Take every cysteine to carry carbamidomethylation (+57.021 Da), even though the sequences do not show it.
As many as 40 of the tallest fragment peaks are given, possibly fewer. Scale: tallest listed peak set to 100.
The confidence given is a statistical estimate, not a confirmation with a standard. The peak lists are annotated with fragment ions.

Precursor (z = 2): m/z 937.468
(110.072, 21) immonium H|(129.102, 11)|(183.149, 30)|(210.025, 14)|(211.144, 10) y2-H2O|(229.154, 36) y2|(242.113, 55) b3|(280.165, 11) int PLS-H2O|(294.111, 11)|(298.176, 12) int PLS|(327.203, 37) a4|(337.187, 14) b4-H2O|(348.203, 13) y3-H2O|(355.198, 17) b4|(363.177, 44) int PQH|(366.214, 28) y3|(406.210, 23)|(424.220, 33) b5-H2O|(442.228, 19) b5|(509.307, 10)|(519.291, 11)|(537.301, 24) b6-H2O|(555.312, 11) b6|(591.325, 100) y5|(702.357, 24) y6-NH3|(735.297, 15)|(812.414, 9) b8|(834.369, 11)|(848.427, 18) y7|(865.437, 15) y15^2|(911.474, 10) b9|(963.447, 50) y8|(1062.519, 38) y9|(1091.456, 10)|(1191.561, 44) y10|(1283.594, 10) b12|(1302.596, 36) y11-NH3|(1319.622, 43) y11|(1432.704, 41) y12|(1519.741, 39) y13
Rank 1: SGPLSLQEVDEQPQHPL
ID confidence: confident, 99%
Next best: none
Modifications: none
Theoretical neutral mass: 1872.9218 Da
Intensity explained: 86%
Bond coverage: 12 of 16
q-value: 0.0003
From protein: Phosphatidylethanolamine-binding protein 1 (PEBP1, P30086)
Protein's organism: Homo sapiens
Neutral mass: 1872.921 Da
Order taken from the database: S1-G2, E11-Q12, P13-Q14, P16-L17

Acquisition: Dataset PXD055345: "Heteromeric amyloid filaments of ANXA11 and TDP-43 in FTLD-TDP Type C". Organism of origin: Homo sapiens. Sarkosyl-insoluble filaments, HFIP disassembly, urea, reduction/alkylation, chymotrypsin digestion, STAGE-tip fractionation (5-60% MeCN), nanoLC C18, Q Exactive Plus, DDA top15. Sample conditions: material: prefrontal cortex, sarkosyl-insoluble filament extract; clinical group: FTLD-TDP type C; extract: sarkosyl-insoluble, chymotrypsin digest; fraction: 1. Protease used: chymotrypsin. The spectra come from Q Exactive Plus, and fragmentation was by HCD.